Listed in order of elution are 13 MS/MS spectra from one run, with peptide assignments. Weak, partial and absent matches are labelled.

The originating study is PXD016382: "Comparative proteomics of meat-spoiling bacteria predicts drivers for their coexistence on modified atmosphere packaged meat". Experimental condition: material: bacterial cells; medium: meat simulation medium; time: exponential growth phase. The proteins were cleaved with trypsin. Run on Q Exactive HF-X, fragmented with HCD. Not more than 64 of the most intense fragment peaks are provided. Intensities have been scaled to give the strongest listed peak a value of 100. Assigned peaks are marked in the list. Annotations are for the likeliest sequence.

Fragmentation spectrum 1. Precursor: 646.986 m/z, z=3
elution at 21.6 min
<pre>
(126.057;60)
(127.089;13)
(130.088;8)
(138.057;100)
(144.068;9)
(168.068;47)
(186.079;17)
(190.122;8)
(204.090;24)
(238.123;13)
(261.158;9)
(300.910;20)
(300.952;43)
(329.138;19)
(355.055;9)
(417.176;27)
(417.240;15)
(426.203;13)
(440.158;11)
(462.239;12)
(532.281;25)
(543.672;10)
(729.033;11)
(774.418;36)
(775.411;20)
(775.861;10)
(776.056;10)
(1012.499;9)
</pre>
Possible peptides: unidentified

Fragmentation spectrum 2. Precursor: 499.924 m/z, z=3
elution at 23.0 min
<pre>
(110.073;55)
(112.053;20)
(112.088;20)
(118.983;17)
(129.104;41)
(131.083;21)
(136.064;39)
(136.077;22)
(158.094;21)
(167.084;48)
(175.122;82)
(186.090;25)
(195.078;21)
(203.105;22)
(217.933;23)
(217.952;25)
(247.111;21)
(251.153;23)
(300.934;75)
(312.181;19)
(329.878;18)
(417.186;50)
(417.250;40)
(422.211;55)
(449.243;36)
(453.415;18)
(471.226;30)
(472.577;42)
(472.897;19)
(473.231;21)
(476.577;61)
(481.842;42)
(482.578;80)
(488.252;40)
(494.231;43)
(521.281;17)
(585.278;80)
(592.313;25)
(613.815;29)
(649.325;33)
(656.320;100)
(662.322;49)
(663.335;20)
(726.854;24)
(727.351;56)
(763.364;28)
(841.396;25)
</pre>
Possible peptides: no peptide assigned

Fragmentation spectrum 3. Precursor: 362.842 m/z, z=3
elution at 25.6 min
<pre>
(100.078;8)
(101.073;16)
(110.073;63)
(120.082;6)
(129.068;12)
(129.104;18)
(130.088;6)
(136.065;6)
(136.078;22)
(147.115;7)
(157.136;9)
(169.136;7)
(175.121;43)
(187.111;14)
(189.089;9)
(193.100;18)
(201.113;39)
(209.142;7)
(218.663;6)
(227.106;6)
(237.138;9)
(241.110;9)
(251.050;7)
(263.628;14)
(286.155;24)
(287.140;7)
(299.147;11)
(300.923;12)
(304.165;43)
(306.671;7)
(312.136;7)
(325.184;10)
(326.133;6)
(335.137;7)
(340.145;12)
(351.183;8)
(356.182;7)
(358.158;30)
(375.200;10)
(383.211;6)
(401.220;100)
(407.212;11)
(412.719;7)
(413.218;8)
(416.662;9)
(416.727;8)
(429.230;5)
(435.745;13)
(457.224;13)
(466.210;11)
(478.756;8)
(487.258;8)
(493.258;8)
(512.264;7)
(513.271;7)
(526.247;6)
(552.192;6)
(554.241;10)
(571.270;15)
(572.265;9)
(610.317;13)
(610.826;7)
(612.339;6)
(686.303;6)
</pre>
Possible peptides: no peptide assigned

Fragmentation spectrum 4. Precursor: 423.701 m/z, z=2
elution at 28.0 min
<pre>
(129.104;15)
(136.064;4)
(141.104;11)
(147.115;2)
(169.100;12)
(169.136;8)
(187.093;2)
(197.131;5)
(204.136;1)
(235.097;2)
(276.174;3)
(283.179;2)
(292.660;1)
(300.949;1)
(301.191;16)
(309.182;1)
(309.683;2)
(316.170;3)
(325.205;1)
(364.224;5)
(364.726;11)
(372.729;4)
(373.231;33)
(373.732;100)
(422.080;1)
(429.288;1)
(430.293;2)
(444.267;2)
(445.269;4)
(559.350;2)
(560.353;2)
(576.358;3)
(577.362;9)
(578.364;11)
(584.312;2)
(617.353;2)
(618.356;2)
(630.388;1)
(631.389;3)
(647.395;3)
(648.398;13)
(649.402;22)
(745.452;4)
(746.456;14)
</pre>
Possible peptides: not identified

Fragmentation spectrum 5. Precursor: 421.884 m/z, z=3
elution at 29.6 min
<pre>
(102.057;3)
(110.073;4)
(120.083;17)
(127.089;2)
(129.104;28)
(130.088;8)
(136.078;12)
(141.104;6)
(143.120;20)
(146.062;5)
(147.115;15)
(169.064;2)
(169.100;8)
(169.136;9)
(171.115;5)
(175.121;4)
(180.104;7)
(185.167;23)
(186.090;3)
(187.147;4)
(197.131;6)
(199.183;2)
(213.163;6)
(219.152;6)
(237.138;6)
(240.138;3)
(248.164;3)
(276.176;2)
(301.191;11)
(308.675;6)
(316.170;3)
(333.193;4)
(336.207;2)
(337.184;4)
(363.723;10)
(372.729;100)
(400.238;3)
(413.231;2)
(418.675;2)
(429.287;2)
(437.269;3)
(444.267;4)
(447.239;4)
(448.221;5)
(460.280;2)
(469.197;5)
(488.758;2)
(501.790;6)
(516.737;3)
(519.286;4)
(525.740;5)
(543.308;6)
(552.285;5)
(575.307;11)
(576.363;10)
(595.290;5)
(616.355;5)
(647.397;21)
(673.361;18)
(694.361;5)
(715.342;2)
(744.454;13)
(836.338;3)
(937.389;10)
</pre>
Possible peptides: no confident match

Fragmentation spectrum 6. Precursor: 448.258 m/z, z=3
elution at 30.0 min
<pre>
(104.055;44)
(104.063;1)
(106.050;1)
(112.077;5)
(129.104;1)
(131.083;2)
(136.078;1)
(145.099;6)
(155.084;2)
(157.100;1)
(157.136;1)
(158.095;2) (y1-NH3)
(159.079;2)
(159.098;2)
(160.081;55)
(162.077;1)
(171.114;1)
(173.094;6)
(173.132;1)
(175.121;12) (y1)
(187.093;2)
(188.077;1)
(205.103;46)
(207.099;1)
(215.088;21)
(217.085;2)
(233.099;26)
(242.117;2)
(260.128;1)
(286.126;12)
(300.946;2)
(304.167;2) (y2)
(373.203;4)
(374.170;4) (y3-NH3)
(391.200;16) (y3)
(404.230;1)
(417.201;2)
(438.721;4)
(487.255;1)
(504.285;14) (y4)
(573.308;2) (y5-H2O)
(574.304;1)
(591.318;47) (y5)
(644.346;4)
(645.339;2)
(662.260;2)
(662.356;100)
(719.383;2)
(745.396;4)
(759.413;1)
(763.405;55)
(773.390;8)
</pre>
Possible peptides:
1) (+42.01)-ITIRPESISER (confidence 0.90)
Monoisotopic mass: 1341.7252 Da
Share of listed intensity explained: 18%
Bond coverage: 5 of 10
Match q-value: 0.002

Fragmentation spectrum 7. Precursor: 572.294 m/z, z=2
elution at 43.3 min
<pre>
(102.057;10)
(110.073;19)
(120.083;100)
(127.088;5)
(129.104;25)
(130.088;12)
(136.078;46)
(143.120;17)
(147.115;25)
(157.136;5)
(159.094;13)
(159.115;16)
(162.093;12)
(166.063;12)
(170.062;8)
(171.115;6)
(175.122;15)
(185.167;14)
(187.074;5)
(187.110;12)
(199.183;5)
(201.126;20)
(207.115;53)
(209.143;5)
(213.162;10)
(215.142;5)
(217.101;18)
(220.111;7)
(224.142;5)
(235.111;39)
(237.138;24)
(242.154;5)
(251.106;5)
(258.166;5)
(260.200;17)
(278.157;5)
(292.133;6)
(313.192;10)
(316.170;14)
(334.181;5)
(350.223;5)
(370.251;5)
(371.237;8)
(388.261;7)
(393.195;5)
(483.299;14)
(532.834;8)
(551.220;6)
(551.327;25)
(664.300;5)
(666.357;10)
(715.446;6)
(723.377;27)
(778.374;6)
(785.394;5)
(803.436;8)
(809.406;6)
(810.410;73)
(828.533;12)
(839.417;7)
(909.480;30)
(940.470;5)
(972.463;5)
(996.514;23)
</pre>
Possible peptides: no peptide assigned

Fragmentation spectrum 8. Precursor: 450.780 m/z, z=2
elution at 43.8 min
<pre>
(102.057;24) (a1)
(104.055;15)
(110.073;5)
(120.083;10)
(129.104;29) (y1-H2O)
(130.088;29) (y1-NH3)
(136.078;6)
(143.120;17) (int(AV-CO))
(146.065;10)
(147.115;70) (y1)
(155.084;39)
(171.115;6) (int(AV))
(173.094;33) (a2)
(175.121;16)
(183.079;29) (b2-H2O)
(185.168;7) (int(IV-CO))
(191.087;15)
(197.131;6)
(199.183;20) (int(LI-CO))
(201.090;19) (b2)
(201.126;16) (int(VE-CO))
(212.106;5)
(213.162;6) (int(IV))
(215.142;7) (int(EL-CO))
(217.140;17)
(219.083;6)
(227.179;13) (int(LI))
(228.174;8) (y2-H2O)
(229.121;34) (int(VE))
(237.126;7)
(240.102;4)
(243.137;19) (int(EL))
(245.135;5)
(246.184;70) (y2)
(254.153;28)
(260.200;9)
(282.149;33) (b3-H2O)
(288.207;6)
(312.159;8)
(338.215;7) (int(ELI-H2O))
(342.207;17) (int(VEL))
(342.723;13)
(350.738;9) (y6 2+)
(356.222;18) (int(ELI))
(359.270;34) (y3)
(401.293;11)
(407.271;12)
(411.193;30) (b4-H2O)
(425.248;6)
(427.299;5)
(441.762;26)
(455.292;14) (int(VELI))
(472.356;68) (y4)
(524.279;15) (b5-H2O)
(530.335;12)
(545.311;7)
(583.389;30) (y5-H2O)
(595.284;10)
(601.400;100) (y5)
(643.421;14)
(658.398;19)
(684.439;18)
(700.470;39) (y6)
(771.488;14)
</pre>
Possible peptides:
1) EAVELIVK (confidence 0.98)
Monoisotopic mass: 899.5328 Da
Share of listed intensity explained: 69%
Bond coverage: 6 of 7
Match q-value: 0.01
Species: Carnobacterium maltaromaticum

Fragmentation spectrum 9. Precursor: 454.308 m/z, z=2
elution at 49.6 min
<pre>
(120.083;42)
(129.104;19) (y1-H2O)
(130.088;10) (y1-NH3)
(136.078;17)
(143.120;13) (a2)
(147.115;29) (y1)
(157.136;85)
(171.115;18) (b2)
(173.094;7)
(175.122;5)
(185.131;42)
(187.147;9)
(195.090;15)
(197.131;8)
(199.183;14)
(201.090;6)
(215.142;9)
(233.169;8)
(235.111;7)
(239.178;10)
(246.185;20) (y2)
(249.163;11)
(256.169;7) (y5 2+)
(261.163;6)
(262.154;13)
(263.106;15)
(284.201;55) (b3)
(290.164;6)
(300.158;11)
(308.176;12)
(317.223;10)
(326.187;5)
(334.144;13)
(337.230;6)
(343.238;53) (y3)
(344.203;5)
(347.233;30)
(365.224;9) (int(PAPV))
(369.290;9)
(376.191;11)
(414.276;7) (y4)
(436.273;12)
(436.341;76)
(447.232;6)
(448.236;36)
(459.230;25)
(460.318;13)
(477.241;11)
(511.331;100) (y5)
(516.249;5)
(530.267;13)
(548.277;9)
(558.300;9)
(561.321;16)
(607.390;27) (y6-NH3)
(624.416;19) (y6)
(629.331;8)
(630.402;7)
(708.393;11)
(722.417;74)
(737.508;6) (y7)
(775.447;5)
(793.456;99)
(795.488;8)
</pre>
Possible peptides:
1) LGLIPAPVK (confidence 0.99)
Monoisotopic mass: 906.5902 Da
Share of listed intensity explained: 31%
Bond coverage: 7 of 8
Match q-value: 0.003
Species: Carnobacterium maltaromaticum

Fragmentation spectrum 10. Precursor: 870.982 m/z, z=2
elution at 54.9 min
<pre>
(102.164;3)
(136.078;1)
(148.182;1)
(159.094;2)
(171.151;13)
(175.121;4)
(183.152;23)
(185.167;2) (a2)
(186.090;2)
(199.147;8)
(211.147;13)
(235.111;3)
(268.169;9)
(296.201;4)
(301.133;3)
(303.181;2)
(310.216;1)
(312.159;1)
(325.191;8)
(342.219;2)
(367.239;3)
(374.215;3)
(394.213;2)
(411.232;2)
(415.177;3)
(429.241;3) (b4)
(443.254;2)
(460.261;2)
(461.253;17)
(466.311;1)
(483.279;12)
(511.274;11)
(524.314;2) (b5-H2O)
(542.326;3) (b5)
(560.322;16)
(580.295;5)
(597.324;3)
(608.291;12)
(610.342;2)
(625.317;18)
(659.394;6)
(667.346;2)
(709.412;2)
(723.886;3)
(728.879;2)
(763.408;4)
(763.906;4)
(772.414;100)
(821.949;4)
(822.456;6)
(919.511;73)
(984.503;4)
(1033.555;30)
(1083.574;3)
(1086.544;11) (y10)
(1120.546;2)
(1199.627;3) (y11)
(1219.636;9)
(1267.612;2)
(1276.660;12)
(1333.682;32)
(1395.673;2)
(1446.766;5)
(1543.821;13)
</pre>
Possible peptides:
1) IVDTLLPEGVEIDAEK (confidence 0.40)

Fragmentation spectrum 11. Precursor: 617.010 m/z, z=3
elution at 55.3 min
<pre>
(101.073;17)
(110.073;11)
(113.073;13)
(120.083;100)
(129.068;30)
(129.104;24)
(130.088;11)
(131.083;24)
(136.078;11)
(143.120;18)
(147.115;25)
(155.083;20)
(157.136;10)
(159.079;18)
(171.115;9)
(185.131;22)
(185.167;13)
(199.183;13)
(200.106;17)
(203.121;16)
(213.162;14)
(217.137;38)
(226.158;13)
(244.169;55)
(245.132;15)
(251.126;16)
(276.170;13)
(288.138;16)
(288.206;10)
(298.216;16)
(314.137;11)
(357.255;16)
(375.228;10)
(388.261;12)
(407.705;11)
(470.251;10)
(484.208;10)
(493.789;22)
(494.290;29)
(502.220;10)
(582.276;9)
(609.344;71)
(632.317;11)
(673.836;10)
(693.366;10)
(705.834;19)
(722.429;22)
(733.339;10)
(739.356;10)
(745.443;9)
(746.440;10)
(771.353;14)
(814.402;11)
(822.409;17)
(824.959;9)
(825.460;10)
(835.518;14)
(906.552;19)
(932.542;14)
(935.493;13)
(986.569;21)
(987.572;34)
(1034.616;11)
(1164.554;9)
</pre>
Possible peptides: none found

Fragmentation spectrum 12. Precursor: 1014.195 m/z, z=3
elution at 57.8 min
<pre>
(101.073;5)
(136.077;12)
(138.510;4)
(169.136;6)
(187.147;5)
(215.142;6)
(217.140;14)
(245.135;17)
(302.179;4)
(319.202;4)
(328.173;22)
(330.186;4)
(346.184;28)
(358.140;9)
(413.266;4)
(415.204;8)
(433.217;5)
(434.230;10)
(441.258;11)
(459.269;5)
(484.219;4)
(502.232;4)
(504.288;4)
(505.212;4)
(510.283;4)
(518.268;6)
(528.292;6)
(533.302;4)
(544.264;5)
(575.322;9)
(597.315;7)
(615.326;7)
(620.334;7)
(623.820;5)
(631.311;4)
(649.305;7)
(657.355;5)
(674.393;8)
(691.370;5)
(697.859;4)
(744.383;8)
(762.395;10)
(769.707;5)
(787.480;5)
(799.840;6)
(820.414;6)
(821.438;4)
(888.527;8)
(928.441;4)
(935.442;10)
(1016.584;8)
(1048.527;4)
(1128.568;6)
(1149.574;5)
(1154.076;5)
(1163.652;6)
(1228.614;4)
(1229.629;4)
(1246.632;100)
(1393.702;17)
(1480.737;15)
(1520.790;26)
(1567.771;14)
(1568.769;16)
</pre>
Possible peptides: no confident match

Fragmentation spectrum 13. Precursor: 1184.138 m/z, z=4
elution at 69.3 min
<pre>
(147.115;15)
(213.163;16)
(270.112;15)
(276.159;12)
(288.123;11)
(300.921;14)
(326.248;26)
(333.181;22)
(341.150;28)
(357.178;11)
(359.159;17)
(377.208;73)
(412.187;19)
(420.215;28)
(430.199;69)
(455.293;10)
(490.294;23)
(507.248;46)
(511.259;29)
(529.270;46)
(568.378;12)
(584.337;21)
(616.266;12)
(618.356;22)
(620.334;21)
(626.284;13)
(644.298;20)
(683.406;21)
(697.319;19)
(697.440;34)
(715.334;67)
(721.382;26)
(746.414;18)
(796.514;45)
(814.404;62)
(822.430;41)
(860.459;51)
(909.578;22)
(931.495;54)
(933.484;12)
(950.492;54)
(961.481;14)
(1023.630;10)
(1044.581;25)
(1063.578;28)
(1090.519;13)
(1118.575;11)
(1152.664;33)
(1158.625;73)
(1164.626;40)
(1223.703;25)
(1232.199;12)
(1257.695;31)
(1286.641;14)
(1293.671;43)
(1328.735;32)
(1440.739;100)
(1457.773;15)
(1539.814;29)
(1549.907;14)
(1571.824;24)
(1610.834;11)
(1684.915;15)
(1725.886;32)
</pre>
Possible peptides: unassigned